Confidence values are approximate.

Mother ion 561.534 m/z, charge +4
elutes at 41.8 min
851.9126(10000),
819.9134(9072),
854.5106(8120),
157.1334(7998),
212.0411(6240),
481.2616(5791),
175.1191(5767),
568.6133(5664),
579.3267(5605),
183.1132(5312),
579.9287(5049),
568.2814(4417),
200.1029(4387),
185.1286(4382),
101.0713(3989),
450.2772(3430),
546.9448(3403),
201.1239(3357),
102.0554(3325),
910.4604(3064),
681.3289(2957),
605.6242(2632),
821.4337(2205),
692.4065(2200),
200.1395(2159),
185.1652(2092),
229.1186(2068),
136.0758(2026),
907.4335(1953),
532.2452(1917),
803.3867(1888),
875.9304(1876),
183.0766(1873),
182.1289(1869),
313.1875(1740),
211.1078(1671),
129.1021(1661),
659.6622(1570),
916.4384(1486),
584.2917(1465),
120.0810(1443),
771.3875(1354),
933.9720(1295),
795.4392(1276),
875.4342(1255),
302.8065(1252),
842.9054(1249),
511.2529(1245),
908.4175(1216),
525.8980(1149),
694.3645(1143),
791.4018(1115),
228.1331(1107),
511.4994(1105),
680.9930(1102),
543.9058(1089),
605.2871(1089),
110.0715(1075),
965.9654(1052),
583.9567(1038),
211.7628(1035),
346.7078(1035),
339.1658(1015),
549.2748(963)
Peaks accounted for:
* 175.1191 = y1
* 450.2772 = y3
* 579.3267 = y4
* 692.4065 = y5
* 346.7078 = y5 2+
* 803.3867 = y13 2+
* 851.9126 = y14 2+
* 568.2814 = y14 3+
* 916.4384 = y15 2+
* 965.9654 = y16 2+
* 185.1286 = b2
* 313.1875 = b3
* 771.3875 = y13-CH4SO 2+
* 819.9134 = y14-CH4SO 2+
* 842.9054 = y14-H2O 2+
* 907.4335 = y15-H2O 2+
* 933.9720 = y16-CH4SO 2+
* 157.1334 = a2
* 101.0713 = imm. Q
* 102.0554 = imm. E
* 110.0715 = imm. H
* 120.0810 = imm. F
* 568.6133 = y14 3+ iso1
Putative IDs:
1. LAQVEPGEH(cam)VTGM(ox)ELEFKR - low
2. LAQVEPGEHVTGM(ox)E(cam)LEFKR - very low
3. LAQVEPGE(cam)HVTGM(ox)ELEFKR - very low

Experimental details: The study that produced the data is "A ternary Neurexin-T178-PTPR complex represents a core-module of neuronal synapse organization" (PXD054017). The study covers Mus musculus and Rattus norvegicus. Sample conditions: genotype: T178B knockdown (shRNA); treatment: affinity purification with anti-PTPRS; method: Q Exactive HF-X, HCD top25. Digestion of the proteins employed trypsin.